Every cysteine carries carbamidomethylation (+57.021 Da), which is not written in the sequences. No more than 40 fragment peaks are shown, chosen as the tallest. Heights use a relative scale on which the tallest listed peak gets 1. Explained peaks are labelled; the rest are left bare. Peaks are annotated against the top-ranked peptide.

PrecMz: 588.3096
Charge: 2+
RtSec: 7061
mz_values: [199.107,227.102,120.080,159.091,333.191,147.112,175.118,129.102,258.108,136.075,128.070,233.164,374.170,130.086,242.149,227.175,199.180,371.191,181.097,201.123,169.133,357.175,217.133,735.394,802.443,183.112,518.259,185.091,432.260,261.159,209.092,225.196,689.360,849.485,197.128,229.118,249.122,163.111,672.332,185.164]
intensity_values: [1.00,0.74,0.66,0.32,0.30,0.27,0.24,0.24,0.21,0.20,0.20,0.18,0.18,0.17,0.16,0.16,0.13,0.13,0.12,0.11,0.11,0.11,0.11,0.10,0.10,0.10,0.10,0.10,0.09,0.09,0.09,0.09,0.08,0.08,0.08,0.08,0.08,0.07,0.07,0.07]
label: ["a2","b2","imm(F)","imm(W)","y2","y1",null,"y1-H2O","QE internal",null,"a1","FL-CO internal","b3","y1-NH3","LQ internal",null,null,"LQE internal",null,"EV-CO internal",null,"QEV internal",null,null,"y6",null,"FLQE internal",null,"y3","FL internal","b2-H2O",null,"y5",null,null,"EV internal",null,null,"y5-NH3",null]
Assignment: (+26)-EAFLQEVWK (prob. 85%)
Precursor error: +2.0 ppm; Share of listed intensity explained: 76%; Bonds covered: 6 of 8; Observed mass: 1174.605 Da; Order not shown by the fragments: E1-A2, Q5-E6

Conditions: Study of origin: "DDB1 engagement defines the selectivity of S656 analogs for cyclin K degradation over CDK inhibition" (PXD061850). Organism(s): Homo sapiens. Sample details: strain: OCI-AML5; material: cells. The proteins were cleaved with trypsin. These are HCD spectra acquired on Q Exactive HF.